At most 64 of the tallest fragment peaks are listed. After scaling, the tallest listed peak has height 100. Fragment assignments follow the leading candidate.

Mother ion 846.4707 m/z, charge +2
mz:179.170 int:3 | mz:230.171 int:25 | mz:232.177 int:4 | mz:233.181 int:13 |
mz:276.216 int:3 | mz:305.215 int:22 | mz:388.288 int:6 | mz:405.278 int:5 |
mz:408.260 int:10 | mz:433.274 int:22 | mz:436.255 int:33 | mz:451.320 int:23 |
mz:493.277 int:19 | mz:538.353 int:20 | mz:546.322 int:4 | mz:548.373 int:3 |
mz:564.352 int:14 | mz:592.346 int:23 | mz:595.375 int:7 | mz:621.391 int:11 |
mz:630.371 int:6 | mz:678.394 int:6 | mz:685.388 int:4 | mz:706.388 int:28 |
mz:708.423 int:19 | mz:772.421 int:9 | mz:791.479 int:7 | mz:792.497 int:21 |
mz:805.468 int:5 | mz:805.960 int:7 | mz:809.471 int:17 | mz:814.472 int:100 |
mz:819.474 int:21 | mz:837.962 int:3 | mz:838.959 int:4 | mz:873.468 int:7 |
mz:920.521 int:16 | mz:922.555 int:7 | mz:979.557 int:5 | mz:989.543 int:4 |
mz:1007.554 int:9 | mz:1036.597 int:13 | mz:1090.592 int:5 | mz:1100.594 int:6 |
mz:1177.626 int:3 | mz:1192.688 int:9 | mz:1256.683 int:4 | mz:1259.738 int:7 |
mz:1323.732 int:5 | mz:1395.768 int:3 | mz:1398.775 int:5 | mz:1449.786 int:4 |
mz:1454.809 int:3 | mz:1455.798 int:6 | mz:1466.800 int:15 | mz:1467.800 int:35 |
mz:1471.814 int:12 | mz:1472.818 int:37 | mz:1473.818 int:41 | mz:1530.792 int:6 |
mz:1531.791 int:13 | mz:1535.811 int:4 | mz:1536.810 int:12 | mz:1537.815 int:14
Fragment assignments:
mz,ion
451.320,y1
538.353,y2
685.388,y3
772.421,y4
873.468,y5
1100.594,y7
1256.683,y9
436.255,b1
493.277,b2
592.346,b3
706.388,b4
819.474,b5
920.521,b6
1007.554,b7
621.391,y3-CH4SO
708.423,y4-CH4SO
809.471,y5-CH4SO
922.555,y6-CH4SO
1036.597,y7-CH4SO
1192.688,y9-CH4SO
989.543,b7-H2O
1090.592,b8-CH4SO
1177.626,b9-CH4SO
408.260,a1
564.352,a3
678.394,a4
791.479,a5
979.557,a7
814.472,precursor-CH4SO 2+
837.962,precursor-NH3 2+
305.215,intact tag
Match: (tmtpro)-MGVNLTSM(ox)SK(tmtpro) [0.99]
Chemical formula: C59[13C]14H128N14[15N]4O22S2; Explained intensity: 57%; Backbone bonds with an ion: 9 of 9; Protein: Proliferating cell nuclear antigen (PCNA, P12004); Precursor neutral mass: 1690.927 Da; Peptide ends: one end was not made by the enzyme; Residues the ladder does not order: none

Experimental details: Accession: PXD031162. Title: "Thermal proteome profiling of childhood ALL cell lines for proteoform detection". The specimen is from Homo sapiens. Sample details: material: cells; health: childhood B cell precursor acute lymphoblastic leukemia; extract: soluble protein after heat treatment; fraction: 56. The protease here was trypsin. Acquisition details: instrument Q Exactive HF, fragmentation HCD.